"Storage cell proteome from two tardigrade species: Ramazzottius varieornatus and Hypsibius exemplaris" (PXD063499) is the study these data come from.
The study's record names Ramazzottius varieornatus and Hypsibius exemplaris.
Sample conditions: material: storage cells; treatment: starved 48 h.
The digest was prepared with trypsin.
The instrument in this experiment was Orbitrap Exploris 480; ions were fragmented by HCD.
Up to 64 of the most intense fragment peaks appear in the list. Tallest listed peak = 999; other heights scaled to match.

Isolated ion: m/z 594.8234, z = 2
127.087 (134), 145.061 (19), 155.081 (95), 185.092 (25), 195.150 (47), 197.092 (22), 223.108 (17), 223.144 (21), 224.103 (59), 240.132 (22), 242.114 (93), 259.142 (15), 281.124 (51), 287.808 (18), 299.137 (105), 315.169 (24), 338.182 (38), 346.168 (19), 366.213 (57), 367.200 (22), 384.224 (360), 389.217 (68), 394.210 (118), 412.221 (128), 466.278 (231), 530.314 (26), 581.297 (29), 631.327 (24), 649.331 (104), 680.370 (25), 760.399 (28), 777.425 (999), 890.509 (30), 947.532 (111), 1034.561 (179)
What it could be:
* GPSGLPVDYRK, 99%
Chemical formula: C53H85N15O16 | Calculated monoisotopic mass: 1187.6299 Da | Backbone bonds with an ion: 7 of 10 | Protein's organism: Ramazzottius varieornatus
Assignments:
y3	466.278
y4	581.297
y5	680.370
y6	777.425
y6²⁺	389.217
y7	890.509
y8	947.532
y9	1034.561
b2	155.081
b3	242.114
b4	299.137
b5	412.221
y6-NH3	760.399
b3-H2O	224.103
b4-H2O	281.124
b5-H2O	394.210
a2	127.087
a5	384.224
SG internal	145.061
PS internal	185.092